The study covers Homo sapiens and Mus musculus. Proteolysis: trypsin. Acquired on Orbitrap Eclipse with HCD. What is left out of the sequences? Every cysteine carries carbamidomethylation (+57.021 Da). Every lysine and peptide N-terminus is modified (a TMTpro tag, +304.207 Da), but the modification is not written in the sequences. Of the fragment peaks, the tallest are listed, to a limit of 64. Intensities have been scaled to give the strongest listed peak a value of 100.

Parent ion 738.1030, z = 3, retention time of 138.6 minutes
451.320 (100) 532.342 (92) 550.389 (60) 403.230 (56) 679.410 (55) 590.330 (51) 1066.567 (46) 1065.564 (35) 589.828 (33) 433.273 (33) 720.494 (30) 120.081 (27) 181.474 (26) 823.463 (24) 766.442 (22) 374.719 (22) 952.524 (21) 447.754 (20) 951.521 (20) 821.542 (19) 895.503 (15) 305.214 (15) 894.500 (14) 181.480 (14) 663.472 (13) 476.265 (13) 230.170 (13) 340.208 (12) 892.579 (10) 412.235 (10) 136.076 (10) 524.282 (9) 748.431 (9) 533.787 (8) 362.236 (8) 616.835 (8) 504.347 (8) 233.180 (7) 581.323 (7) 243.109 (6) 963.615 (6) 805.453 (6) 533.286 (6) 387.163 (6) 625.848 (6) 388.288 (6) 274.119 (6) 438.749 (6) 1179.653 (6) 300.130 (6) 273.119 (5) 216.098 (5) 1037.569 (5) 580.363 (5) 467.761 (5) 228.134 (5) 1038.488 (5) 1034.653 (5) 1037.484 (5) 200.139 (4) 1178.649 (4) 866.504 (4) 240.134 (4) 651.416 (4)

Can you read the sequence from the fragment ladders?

In neutral form, the 3+ precursor at m/z 738.1030 has a mass of 2211.287 Da.

y ladder from the C-terminus, baseline water + proton = 19.018:
y1 451.320: +432.302 = K(+304.21)
y2 550.389: +99.069 = V
y3 663.472: +113.083 = L/I
y4 720.494: +57.022 = G
y5 821.542: +101.048 = T
y6 892.579: +71.037 = A
y7 963.615: +71.036 = A
y8 1034.653: +71.038 = A
From: last y ion; to: whole peptide (MH+); difference: 1177.64 = a gap of unknown composition

b ions: N-terminus first, starting mass one proton (1.007):
b1 362.236: +361.229 = G with the terminal +304.21
b2 433.273: +71.037 = A
b3 532.342: +99.069 = V
b4 679.410: +147.068 = F
b5 766.442: +87.032 = S
b6 823.463: +57.021 = G
b7 894.500: +71.037 = A
b8 951.521: +57.021 = G
b9 1065.564: +114.043 = N
b10 1178.649: +113.085 = L/I

The peptide in the match is GAVFSGAGNIAAATGLVK, at 2211.287 Da by calculation. Note that the steps do not separate L from I.

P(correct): 99%
Annotated peaks: 451.320 y1 | 550.389 y2 | 663.472 y3 | 720.494 y4 | 821.542 y5 | 892.579 y6 | 963.615 y7 | 1034.653 y8 | 362.236 b1 | 433.273 b2 | 532.342 b3 | 679.410 b4 | 766.442 b5 | 823.463 b6 | 894.500 b7 | 951.521 b8 | 1065.564 b9 | 1178.649 b10 | 748.431 b5-H2O | 805.453 b6-H2O | 504.347 a3 | 651.416 a4 | 866.504 a7 | 1037.569 a9 | 200.139 int NI-CO | 216.098 int SGA | 228.134 int NI | 243.109 int AGN | 273.119 int SGAG | 300.130 int GAGN | 120.081 imm(F) | 305.214 tag ion | 895.503 b7 isotope | 952.524 b8 isotope | 1066.567 b9 isotope | 1179.653 b10 isotope